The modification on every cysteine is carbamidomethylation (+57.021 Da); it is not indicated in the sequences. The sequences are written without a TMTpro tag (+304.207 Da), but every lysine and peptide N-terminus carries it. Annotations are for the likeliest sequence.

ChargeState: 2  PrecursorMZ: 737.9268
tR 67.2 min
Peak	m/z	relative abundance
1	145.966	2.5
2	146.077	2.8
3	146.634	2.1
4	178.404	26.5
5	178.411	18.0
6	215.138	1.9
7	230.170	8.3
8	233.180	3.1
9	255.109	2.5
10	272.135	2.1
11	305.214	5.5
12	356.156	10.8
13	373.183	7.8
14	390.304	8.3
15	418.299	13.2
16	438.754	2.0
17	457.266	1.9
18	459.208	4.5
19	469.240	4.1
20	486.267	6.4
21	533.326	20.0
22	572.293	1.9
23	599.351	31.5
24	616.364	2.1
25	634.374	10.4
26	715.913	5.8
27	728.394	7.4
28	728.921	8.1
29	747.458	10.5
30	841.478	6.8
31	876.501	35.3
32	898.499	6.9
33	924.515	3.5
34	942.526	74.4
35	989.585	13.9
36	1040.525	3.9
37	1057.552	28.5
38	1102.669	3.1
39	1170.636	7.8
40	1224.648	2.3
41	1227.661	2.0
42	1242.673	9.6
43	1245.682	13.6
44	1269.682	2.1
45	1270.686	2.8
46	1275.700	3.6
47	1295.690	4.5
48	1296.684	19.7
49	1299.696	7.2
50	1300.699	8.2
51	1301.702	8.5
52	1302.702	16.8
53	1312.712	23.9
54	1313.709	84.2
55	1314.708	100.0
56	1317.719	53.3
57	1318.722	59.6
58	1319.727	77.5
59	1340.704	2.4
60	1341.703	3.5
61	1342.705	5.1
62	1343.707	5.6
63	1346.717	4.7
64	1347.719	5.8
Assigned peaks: 272.135 -> y_2, 373.183 -> y_3, 486.267 -> y_4, 599.351 -> y_5, 728.394 -> y_6, 841.478 -> y_7, 942.526 -> y_8, 1057.552 -> y_9, 418.299 -> b_1, 533.326 -> b_2, 634.374 -> b_3, 747.458 -> b_4, 876.501 -> b_5, 989.585 -> b_6, 1102.669 -> b_7, 255.109 -> y_2-NH3, 356.156 -> y_3-NH3, 469.240 -> y_4-NH3, 924.515 -> y_8-H2O, 1040.525 -> y_9-NH3, 616.364 -> b_3-H2O, 390.304 -> a_1, 728.921 -> precursor-H2O++, 457.266 -> int(TIEI), 459.208 -> int(DTIE), 305.214 -> intact tag
Interpretation: IDTIEIITD[Dehydrated]R (prob. 80%) / something unlisted (prob. 20%)
Observed mass: 1473.839 Da

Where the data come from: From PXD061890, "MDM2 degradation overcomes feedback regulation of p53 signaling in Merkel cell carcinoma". Derived from Homo sapiens. Proteins were proteolysed with trypsin. The peptide ions were fragmented by HCD; the mass spectrometer was Orbitrap Fusion Lumos.